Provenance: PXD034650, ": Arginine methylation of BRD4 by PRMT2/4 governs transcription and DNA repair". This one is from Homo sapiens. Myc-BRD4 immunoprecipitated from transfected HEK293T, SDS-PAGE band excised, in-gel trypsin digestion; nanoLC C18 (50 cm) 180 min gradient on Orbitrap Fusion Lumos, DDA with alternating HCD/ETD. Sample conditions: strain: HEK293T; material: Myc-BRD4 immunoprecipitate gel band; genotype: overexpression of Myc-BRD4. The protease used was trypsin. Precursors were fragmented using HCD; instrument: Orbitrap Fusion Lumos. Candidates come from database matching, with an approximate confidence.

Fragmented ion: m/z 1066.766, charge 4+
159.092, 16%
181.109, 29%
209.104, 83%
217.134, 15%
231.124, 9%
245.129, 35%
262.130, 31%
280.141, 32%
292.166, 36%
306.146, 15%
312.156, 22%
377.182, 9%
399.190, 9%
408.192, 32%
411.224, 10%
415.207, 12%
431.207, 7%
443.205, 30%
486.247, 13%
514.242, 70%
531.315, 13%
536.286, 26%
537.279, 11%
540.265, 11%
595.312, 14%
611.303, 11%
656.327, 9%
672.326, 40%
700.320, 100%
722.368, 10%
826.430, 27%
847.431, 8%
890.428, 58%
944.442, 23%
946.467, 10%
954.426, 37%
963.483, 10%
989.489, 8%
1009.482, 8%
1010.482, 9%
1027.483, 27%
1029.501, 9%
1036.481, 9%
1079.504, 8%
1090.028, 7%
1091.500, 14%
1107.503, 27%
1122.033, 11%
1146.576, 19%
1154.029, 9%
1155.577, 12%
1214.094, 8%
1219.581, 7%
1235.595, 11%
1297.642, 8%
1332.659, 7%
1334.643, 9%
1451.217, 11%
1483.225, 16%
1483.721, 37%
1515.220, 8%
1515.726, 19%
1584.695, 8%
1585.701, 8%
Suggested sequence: HAAYAWPFYKPVDVEALGLHDYC(cam)DIIKHPM(ox)DM(ox)STIK
ID confidence: 90%
Alternative assignments: none close
Formula: C195H287N47O55S3
Calculated mass: 4263.0268 Da
Explained intensity: 81%
Bond coverage: 13 of 35
Protein match: Bromodomain-containing protein 4 (BRD4, O60885)
Stretches of unproven order: H1-A2, V12-I26, K27-H28, P29-D31, M32-K36
Fragment annotation: Imm-W = 159.092; a(2) = 181.109; b(2) = 209.104; internal-PF-CO = 217.134; internal-PF = 245.129; b(3)-H2O = 262.130; b(3) = 280.141; internal-YK = 292.166; internal-AAY = 306.146; internal-PVD = 312.156; internal-AAYA = 377.182; b(7)++ = 399.190; internal-PFY = 408.192; internal-PVDV = 411.224; a(4) = 415.207; internal-WPF = 431.207; b(4) = 443.205; a(5) = 486.247; b(5) = 514.242; y(5)-CH4SO = 531.315; internal-PFYK = 536.286; internal-PVDVE = 540.265; y(5) = 595.312; internal-PVDVEA = 611.303; a(6) = 672.326; b(6) = 700.320; y(8)-CH4SO = 890.428; b(8) = 944.442; y(8) = 954.426; y(26)+++ = 1010.482; y(9)-CH4SO = 1027.483; a(9) = 1079.504; b(9) = 1107.503; y(10)-CH4SO = 1155.577; y(10) = 1219.581; b(10) = 1235.595; b(11) = 1332.659; y(26)-CH4SO++ = 1483.225; y(26)-CH4SO++ isotope = 1483.721; y(26)++ = 1515.220; y(26)++ isotope = 1515.726